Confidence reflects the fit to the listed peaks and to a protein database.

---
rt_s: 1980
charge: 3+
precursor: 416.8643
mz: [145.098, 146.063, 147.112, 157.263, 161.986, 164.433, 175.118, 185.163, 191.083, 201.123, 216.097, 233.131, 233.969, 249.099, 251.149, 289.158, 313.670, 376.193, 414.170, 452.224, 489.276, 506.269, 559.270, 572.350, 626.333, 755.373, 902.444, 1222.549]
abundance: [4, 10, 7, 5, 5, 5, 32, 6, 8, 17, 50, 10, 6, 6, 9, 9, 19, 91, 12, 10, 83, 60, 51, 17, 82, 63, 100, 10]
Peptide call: MSQFEHLSNR
Estimated probability: 0.99
Modified residues: none
Elemental formula: C52H81N17O17S
Theoretical neutral mass: 1247.5717 Da
Cleavages seen: 8 of 9
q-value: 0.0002
Stretches of unproven order: S2-Q3
Peak assignments: y1+ +R = 175.118, y2+ +N = 289.158, y3+ +S = 376.193, y4+ +L = 489.276, y5+ +H = 626.333, y5++ = 313.670, y6+ +E = 755.373, y7+ +F = 902.444, y9++ +SQ = 559.270, a2+ = 191.083, int. LS = 201.123, int. SQ = 216.097, int. HL = 251.149, int. HLSN = 452.224

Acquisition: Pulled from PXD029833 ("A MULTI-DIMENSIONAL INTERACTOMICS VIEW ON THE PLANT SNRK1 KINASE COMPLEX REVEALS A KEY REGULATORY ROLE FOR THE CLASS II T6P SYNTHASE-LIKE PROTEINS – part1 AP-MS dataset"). The sample was obtained from Arabidopsis thaliana. Digestion enzyme: trypsin.